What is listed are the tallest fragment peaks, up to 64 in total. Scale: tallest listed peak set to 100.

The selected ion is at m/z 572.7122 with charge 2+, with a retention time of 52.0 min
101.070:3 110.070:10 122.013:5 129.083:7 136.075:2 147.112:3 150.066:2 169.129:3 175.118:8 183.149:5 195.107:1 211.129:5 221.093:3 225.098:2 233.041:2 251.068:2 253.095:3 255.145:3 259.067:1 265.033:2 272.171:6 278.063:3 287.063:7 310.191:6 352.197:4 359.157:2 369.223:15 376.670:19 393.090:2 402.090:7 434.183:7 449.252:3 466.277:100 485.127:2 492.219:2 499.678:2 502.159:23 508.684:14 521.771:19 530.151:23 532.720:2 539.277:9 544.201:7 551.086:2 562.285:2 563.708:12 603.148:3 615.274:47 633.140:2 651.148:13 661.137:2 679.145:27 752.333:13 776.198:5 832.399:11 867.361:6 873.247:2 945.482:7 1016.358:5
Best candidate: GAC[+45.9877]DHC[+45.9877]PPPR [confident]
Modified residues: methylthio (MMTS) blocking on C3 and methylthio (MMTS) blocking on C6; Bond coverage: 9 of 9; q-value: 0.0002; Protein: Col_cuticle_N domain-containing protein (HPBE_LOCUS20419, A0A183GDS4); Taxon: Heligmosomoides polygyrus; Order not fixed by the main ion series: none
Peaks accounted for: 175.118 = y1, 272.171 = y2, 369.223 = y3, 466.277 = y4, 615.274 = y5, 752.333 = y6, 376.670 = y6(2+), 867.361 = y7, 434.183 = y7(2+), 1016.358 = y8, 508.684 = y8(2+), 544.201 = y9(2+), 278.063 = b3, 393.090 = b4, 530.151 = b5, 679.145 = b6, 776.198 = b7, 873.247 = b8, 255.145 = y2-17, 352.197 = y3-17, 449.252 = y4-17, 499.678 = y8-18(2+), 661.137 = b6-18, 101.070 = a2, 651.148 = a6, 563.708 = prec-18(2+), 225.098 = internal-DH-28, 253.095 = internal-DH, 259.067 = internal-HC[+45.9877]-28, 265.033 = internal-C[+45.9877]D, 287.063 = internal-HC[+45.9877], 402.090 = internal-C[+45.9877]DH, 551.086 = internal-C[+45.9877]DHC[+45.9877], 110.070 = immonium H

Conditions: The biological source of the sample is Heligmosomoides polygyrus bakeri. The digesting enzyme was trypsin. Instrument = LTQ Orbitrap Elite.